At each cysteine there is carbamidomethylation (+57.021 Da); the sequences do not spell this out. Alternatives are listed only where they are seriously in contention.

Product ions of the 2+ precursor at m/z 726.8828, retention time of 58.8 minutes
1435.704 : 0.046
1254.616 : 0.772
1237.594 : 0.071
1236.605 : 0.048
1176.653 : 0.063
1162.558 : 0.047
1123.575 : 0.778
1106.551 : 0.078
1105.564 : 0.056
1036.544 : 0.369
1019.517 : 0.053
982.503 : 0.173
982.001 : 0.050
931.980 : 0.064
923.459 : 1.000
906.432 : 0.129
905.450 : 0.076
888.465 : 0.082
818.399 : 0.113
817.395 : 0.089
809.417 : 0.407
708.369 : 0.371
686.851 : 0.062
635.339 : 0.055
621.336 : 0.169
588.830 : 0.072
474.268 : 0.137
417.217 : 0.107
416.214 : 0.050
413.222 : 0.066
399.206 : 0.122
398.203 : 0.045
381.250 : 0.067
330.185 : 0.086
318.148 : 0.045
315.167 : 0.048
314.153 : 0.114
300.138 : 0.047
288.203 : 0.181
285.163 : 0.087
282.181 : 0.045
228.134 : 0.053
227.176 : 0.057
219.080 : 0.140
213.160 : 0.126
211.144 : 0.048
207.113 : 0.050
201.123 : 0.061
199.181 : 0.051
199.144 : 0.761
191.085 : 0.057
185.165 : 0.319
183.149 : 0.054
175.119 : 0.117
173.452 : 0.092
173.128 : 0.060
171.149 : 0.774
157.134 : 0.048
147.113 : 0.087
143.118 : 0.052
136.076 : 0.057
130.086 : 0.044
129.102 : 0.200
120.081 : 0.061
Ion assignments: 175.119 is y1+, 288.203 is y2+, 474.268 is y4+, 621.336 is y5+, 708.369 is y6+, 809.417 is y7+, 923.459 is y8+, 1036.544 is y9+, 1123.575 is y10+, 1254.616 is y11+, 199.144 is b2+, 330.185 is b3+, 417.217 is b4+, 905.450 is y8-H2O+, 906.432 is y8-NH3+, 1019.517 is y9-NH3+, 1105.564 is y10-H2O+, 1106.551 is y10-NH3+, 1236.605 is y11-H2O+, 1237.594 is y11-NH3+, 399.206 is b4-H2O+, 171.149 is a2+, 173.128 is int(SL-CO), 191.085 is int(MS-CO), 201.123 is int(SL), 219.080 is int(MS), 228.134 is int(LN), 300.138 is int(VMS-H2O), 315.167 is int(SLN), 318.148 is int(VMS), 416.214 is int(SLNT), 120.081 is imm. F
Proposed peptide: VVMSLNTSFGEIR - near certain, 99%
PTMs: none
Error: +4.7 ppm
Backbone bonds with an ion: 10 of 12
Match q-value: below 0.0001
Observed mass: 1451.751 Da

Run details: Organisms in this study: Sulfurospirillum multivorans and Sulfurospirillum cavolei NBRC 109482. Experimental condition: material: cells; extract: crude extract, short SDS gel cleanup. The protease here was trypsin. Fragmentation by HCD; spectra measured on Orbitrap Fusion.